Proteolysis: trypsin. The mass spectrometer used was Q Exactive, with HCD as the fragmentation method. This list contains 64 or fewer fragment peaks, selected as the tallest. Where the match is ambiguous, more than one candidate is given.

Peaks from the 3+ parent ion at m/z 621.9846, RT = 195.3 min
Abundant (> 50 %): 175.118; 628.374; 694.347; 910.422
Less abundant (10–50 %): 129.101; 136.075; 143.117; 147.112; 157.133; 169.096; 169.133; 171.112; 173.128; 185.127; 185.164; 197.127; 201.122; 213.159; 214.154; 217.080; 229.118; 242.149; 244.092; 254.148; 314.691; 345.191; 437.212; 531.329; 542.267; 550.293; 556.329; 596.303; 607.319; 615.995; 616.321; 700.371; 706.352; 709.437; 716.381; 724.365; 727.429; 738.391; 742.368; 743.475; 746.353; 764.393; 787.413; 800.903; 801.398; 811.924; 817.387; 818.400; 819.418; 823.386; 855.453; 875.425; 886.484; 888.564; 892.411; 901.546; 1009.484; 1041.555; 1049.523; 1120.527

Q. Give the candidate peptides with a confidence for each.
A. LQDQGSLLVSESGLFDR
How sure: almost certain
Other candidates: none

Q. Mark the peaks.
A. y(1) +R 175.118, y(3) +FD 437.212, y(4) +L 550.293, y(5) +G 607.319, y(6) +S 694.347, y(7) +E 823.386, y(8) +S 910.422, y(9) +V 1009.484, b(2) +LQ 242.149, b(7) 742.368, b(8) +L 855.453, b(10) +VS 1041.555, y(8)-18 892.411, b(7)-18 724.365, a(2) 214.154

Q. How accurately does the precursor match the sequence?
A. The calculated m/z equals 621.9864; accordingly, the error equals -2.9 ppm.